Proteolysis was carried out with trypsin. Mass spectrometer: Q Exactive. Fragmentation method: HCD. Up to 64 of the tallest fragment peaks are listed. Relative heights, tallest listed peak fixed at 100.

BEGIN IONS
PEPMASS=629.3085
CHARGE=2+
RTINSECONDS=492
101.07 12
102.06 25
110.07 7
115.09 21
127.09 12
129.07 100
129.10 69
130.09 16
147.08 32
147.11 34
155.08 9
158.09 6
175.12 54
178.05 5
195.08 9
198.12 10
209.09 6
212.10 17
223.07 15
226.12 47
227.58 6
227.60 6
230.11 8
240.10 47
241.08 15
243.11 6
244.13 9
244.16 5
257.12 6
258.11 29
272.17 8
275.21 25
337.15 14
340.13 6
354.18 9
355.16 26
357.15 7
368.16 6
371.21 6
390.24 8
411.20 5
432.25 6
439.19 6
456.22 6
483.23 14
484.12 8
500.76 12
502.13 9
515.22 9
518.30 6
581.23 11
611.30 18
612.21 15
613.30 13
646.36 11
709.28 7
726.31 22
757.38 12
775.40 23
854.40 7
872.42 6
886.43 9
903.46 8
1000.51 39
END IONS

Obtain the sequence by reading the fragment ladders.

The precursor's neutral mass is 1256.602 Da, given m/z 629.3085 and charge 2+.

y-ion ladder, read starting at the C-terminus, from H2O plus a proton (19.018):
y1 147.11: +128.09 = K
y2 275.21: +128.10 = K
y3 390.24: +115.03 = D
y4 518.30: +128.06 = Q
y5 646.36: +128.06 = Q
y6 775.40: +129.04 = E
y7 903.46: +128.06 = Q
y8 1000.51: +97.05 = P
Mass difference, last y ion to MH+: 257.10 = tentatively A + W, or C(+57.02) + P, or E + Q, order unknown

b series from the N-terminal end, starting value H+ (1.007):
b2 258.11: +257.10 = tentatively A + W, or C(+57.02) + P, or E + Q, order unknown
b3 355.16: +97.05 = P
b4 483.23: +128.07 = Q

These singly charged ions give only part of the sequence: [257.10 Da]PQEQQDKK.

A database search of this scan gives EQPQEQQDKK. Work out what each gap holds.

257.10: EQ, 257.101 by calculation
Whole peptide: calculated 1256.600 Da, measured 1256.602.

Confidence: very high
Labelled peaks: y1-H2O = 129.10, b2-H2O = 240.10, y8 = 1000.51, y1 = 147.11, b2 = 258.11, b3 = 355.16, a1 = 102.06, y2 = 275.21, y6 = 775.40, int(PQEQQD) = 726.31, y1-NH3 = 130.09, b2-NH3 = 241.08, b4 = 483.23, b3-H2O = 337.15, imm(Q) = 101.07, y8²⁺ = 500.76, y6-H2O = 757.38, y5 = 646.36, y7-NH3 = 886.43, int(QPQ) = 354.18, y3 = 390.24, a2 = 230.11, y7 = 903.46, y4 = 518.30